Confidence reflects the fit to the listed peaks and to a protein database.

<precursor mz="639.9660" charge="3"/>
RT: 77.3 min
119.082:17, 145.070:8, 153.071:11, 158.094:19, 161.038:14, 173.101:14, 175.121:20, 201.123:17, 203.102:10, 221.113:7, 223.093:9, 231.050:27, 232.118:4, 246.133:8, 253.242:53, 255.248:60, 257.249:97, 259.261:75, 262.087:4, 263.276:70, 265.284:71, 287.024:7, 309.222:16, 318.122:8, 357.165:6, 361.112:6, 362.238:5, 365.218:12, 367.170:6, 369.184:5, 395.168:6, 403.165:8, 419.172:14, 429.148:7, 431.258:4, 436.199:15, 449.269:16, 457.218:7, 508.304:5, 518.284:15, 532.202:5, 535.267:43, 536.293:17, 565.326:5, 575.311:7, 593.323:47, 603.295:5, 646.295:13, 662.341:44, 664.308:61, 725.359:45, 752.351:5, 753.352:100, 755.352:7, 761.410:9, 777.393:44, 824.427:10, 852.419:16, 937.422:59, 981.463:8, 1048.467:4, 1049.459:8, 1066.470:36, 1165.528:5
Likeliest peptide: (tmtpro)-GSSGC(cam)VEC(cam)LEVTC(cam)R
Match confidence: 99%
Chemical formula: C69[13C]7H129N21[15N]2O28S3
Calculated mass: 1916.8715 Da
Explained intensity: 48%
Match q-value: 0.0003
Ions assigned: y1-NH3 at 158.094, y1 at 175.121, internal-VT at 201.123, internal-TC(cam) at 262.087, y2-NH3 at 318.122, b1 at 362.238, internal-EC(cam)L at 403.165, y3-NH3 at 419.172, b2-H2O at 431.258, y3 at 436.199, b2 at 449.269, a3 at 508.304, b3-H2O at 518.284, y4 at 535.267, b3 at 536.293, a4 at 565.326, b4-H2O at 575.311, b4 at 593.323, y5-H2O at 646.295, y5 at 664.308, a5 at 725.359, b5 at 753.352, y6 at 777.393, a6 at 824.427, b6 at 852.419, y7 at 937.422, b7 at 981.463, y8-H2O at 1048.467, y8 at 1066.470, y9 at 1165.528

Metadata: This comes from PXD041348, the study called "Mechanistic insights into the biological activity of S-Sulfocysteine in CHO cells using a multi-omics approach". Source species: Cricetulus griseus. Sample details: run type: fraction series; strain: CHO-K1 GS; material: cells; extract: tryptic peptides, high pH reversed-phase fraction; fraction: fraction 1. Cleaved with trypsin. Recorded on timsTOF Pro.